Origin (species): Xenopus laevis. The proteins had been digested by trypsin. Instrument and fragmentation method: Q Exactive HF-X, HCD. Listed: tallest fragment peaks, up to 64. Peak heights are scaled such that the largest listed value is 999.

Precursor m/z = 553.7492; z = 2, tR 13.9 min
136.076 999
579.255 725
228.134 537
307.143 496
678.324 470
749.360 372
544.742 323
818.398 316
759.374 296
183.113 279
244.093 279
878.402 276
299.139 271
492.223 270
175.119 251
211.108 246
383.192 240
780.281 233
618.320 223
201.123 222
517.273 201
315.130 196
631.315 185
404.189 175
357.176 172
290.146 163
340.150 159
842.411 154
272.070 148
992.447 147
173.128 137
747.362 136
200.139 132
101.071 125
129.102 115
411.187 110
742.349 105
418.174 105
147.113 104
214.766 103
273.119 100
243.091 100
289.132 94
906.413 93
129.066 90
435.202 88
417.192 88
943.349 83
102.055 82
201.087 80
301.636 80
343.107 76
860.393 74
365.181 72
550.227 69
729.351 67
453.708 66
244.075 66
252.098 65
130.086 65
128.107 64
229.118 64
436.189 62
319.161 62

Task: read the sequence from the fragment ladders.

The neutral mass calculated from the precursor m/z 553.7492 and charge 2+ is 1105.484 Da.

y series (read from the C-terminus; start 19.018, water plus a proton):
y1 175.119: +156.101 = R
y2 290.146: +115.027 = D
y3 404.189: +114.043 = N
y4 517.273: +113.084 = L/I
y5 618.320: +101.047 = T
y6 747.362: +129.042 = E
y7 818.398: +71.036 = A
Step from the last y ion to MH+: 288.09 = a gap that fits C(+57.02) + Q (order open)

Combined: [gap 288.09]AETLNDR. These steps give only the mass of each gap. L is written for L/I.

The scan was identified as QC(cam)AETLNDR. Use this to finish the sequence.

- QC(cam): calculated 288.089, observed 288.09
Calculated mass 1105.482 Da; observed 1105.484 Da.

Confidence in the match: 99%
Assigned peaks: parent-18^2 544.742; y(7) 818.398; y(1) 175.119; y(5) 618.320; y(4) 517.273; y(3) 404.189; y(2) 290.146; b(2)-17 272.070; y(6) 747.362; a(1) 101.071; y(2)-17 273.119; E immonium 102.055; b(3)-17 343.107; y(6)-18^2 365.181; y(6)-18 729.351